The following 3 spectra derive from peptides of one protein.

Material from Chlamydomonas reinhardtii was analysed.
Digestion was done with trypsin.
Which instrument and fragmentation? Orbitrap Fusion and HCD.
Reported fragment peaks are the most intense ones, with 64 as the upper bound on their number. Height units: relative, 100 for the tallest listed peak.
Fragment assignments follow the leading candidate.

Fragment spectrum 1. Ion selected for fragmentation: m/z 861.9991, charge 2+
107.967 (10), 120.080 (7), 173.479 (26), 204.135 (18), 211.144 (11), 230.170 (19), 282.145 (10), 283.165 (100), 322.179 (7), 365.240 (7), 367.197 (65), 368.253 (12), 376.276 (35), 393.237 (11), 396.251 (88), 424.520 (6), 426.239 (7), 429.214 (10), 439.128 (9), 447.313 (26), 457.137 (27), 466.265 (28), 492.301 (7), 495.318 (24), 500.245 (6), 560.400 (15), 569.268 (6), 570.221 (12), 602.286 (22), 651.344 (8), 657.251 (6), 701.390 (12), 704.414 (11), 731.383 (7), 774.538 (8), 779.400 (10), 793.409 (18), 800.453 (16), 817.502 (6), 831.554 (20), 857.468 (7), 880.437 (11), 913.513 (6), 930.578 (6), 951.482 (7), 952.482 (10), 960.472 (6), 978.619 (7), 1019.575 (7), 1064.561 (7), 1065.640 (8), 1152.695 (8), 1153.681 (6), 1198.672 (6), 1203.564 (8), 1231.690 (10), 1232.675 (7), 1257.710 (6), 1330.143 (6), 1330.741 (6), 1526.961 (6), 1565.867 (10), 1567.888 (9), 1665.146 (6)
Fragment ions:
230.170: whole tag
365.240: a1
376.276: y1
393.237: b1
447.313: y2
492.301: b2
704.414: y4
793.409: b4
817.502: y5
930.578: y6
1019.575: b6
1231.690: y8
Potential peptides: {"[TMT6plex]-YVWDIIQEAK[TMT6plex]": "99%"}

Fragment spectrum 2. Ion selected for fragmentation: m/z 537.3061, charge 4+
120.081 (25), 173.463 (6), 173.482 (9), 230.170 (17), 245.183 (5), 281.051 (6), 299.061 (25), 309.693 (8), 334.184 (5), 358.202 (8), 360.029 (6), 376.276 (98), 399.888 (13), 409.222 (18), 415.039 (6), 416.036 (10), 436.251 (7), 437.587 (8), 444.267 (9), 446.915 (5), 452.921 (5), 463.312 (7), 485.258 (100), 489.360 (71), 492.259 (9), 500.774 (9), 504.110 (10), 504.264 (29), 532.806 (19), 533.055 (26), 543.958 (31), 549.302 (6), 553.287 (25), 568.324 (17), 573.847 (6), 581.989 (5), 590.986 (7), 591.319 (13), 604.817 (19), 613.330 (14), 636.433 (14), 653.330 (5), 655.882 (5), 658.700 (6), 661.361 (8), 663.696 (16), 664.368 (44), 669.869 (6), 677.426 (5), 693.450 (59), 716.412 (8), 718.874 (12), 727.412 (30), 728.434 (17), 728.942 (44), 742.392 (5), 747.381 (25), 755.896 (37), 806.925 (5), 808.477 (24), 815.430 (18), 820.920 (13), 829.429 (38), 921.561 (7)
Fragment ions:
120.081: immonium F
230.170: whole tag
245.183: y2^2+
334.184: b6^3+
358.202: b4^2+
376.276: y1
409.222: b8^3+
436.251: b5^2+
444.267: b2
446.915: b9^3+
485.258: b10^3+
489.360: y2
492.259: b6-17^2+
500.774: b6^2+
504.264: b11^3+
532.806: parent-18^4+
533.055: parent-17^4+
549.302: b7^2+
553.287: b12^3+
568.324: y12^3+
573.847: y8^2+
590.986: b13^3+
591.319: b13^3+ 13C
604.817: b8-17^2+
613.330: b8^2+
636.433: y3
661.361: b9-17^2+
669.869: b9^2+
693.450: y4
716.412: y10^2+
718.874: b10-17^2+
747.381: b11-17^2+
755.896: b11^2+
808.477: y5
820.920: b12-17^2+
829.429: b12^2+
921.561: y6
Potential peptides: {"[TMT6plex]-VDRDREPQLN[Deamidated]GFLK[TMT6plex]": "99%"}

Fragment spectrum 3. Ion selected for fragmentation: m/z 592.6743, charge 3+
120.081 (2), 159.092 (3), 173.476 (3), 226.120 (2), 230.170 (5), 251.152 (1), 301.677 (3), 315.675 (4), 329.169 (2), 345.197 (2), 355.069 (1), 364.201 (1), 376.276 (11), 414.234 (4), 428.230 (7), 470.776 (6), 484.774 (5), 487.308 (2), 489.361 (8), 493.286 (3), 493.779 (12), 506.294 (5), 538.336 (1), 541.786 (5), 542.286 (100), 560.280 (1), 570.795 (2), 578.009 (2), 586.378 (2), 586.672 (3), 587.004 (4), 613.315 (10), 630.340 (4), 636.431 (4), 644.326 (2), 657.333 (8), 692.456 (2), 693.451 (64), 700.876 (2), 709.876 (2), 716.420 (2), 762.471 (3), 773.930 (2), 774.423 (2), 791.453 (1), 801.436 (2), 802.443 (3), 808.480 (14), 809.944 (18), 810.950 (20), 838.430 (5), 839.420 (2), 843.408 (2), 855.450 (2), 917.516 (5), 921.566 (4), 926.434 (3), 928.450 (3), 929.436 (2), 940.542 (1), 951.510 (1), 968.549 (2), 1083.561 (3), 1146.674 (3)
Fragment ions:
120.081: immonium F
226.120: internal PQ
230.170: whole tag
251.152: b2^2+
315.675: b3^2+
345.197: b1
364.201: b4^2+
376.276: y1
428.230: b5^2+
484.774: b6^2+
489.361: y2
542.286: b7^2+
570.795: b8^2+
586.672: parent-18^3+
587.004: parent-17^3+
613.315: b3-17
630.340: b3
636.431: y3
644.326: b9^2+
693.451: y4
700.876: b10^2+
716.420: y10^2+
791.453: y5-17
808.480: y5
838.430: b5-17
855.450: b5
921.566: y6
940.542: a6
951.510: b6-17
968.549: b6
1083.561: b7
1146.674: y8
Potential peptides: {"[TMT6plex]-DREPQLN[Deamidated]GFLK[TMT6plex]": "99%"}

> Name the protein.
ABC transporter domain-containing protein (CHLRE_14g613950v5, A0A2K3CXF3).

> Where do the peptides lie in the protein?
YVWDIIQEAK (705-714), VDRDREPQLNGFLK (826-839), DREPQLNGFLK (829-839).

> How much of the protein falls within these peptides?
24 of 1039 residues, which is 2%.